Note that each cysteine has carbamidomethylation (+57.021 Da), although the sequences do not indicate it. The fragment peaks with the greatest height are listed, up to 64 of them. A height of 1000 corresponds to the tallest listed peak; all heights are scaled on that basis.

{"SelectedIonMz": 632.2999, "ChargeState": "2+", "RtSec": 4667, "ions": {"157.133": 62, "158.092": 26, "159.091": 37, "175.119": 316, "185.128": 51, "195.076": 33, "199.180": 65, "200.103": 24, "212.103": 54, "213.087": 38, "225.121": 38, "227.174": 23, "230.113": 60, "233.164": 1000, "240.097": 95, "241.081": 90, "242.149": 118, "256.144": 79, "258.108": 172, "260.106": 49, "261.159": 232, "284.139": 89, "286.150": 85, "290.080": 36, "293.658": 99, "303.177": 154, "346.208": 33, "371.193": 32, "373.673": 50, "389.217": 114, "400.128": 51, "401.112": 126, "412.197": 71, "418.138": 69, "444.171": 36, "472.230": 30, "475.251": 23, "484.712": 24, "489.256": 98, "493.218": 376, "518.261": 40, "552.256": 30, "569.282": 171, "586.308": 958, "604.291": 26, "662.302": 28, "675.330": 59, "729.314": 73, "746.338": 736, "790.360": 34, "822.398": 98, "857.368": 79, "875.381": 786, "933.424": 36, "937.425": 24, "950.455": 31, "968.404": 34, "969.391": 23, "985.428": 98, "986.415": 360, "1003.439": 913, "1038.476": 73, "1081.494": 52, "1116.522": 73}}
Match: FLQECPWQR
ID confidence: near certain
PTMs: only the fixed ones | Monoisotopic mass: 1262.5866 Da | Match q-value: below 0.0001 | Source protein: Pyruvate carboxylase (pyc, Q5LU87) | Position in protein: 588-596 | Protein's organism: Ruegeria pomeroyi | Order not fixed by the main ion series: none
Identified fragments:
| m/z | ion |
|---|---|
| 175.119 | y1 |
| 303.177 | y2 |
| 489.256 | y3 |
| 586.308 | y4 |
| 293.658 | y4^2 |
| 746.338 | y5 |
| 373.673 | y5^2 |
| 875.381 | y6 |
| 1003.439 | y7 |
| 1116.522 | y8 |
| 261.159 | b2 |
| 389.217 | b3 |
| 518.261 | b4 |
| 158.092 | y1-NH3 |
| 286.150 | y2-NH3 |
| 472.230 | y3-NH3 |
| 569.282 | y4-NH3 |
| 729.314 | y5-NH3 |
| 857.368 | y6-H2O |
| 985.428 | y7-H2O |
| 986.415 | y7-NH3 |
| 493.218 | y7-H2O^2 |
| 233.164 | a2 |
| 230.113 | QE-CO internal |
| 240.097 | QE-H2O internal |
| 242.149 | LQ internal |
| 256.144 | PW-CO internal |
| 258.108 | QE internal |
| 284.139 | PW internal |
| 290.080 | EC internal |
| 371.193 | LQE internal |
| 400.128 | QEC-H2O internal |
| 412.197 | PWQ internal |
| 418.138 | QEC internal |
| 444.171 | CPW internal |
| 159.091 | immonium W |
Looks chimeric with: IITFQMNQNR/2 at m/z 632.83, with b2 227.174, y5 662.302, y6 790.360, y7 937.425, y8 1038.476

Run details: Species listed for the study: Alteromonas macleodii and Ruegeria pomeroyi DSS-3. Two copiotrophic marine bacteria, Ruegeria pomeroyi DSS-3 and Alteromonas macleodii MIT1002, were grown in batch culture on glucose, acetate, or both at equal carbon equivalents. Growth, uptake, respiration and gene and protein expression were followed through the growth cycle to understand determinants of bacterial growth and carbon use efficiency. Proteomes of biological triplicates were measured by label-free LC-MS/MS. The sample: strain: DSS-3; material: cells; medium: acetate. Proteins were subjected to digestion with trypsin. Recorded on Orbitrap Fusion.